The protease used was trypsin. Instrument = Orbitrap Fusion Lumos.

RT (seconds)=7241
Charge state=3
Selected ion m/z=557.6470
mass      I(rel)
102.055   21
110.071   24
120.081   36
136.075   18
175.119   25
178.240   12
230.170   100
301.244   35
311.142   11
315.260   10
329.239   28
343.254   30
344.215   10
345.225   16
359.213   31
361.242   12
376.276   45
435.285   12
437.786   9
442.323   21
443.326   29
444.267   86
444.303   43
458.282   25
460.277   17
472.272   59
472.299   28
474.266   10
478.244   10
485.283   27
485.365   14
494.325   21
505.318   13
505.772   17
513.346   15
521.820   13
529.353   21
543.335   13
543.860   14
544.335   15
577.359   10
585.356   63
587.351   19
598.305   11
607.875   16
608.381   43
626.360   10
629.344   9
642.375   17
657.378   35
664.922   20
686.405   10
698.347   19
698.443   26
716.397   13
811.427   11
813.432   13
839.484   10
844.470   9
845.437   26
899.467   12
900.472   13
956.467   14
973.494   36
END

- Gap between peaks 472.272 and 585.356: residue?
  The two peaks differ by 113.084; this matches leucine or isoleucine (L/I), residue mass 113.084.

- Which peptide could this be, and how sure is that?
  [TMT6plex]-NQLLQEELEGLR
Estimated probability: 0.99

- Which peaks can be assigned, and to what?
  * 175.119 = y1 +R
* 345.225 = y3 +GL
* 474.266 = y4 +E
* 587.351 = y5 +L
* 716.397 = y6 +E
* 845.437 = y7 +E
* 973.494 = y8 +Q
* 344.215 = b1 +[TMT6plex]-N
* 472.272 = b2 +Q
* 585.356 = b3 +L
* 698.443 = b4 +L
* 956.467 = y8-NH3
* 478.244 = y8-H2O 2+
* 102.055 = imm E
* 230.170 = cleaved tag

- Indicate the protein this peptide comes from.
  Periplakin (PPL, A0ABI7WEE3), residues 977 to 988.

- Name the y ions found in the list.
  y1, y3, y4, y5, y6, y7 and y8.

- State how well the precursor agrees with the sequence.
  Computed m/z 557.6473, giving -0.6 ppm error.